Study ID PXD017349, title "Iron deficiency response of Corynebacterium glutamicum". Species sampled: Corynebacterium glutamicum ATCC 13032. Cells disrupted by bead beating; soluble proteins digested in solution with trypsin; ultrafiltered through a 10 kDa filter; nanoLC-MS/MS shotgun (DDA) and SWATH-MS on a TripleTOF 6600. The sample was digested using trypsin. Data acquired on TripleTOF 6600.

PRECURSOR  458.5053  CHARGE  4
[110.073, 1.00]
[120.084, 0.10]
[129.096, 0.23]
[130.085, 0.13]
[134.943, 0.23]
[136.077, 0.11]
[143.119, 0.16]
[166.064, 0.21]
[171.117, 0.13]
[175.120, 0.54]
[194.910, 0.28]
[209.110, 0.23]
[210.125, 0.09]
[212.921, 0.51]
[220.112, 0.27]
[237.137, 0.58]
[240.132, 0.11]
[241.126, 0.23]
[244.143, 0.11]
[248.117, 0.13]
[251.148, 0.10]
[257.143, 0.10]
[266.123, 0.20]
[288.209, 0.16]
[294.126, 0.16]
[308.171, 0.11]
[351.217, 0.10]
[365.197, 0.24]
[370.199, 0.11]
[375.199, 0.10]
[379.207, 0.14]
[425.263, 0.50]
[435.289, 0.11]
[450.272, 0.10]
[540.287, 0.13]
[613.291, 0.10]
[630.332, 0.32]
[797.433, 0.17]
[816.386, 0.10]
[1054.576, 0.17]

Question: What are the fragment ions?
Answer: [(175.120, "y1"), (425.263, "y3"), (540.287, "y4"), (797.433, "y6"), (1054.576, "y8"), (237.137, "b2"), (308.171, "b3"), (365.197, "b4"), (110.073, "imm H")]

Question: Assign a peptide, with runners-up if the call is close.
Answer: VHAGILADTRKEDHLR
Conf.: high, 99%
Also possible: n/a

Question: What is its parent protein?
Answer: Bifunctional purine biosynthesis protein PurH (purH, Q8NS21), residues 76 to 91.

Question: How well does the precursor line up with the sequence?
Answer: Taking 458.5038 as the calculated m/z, the error equals +3.3 ppm.

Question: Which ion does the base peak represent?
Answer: It is imm H at m/z 110.073: the immonium ion of histidine.

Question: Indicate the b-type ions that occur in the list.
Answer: b2, b3 and b4.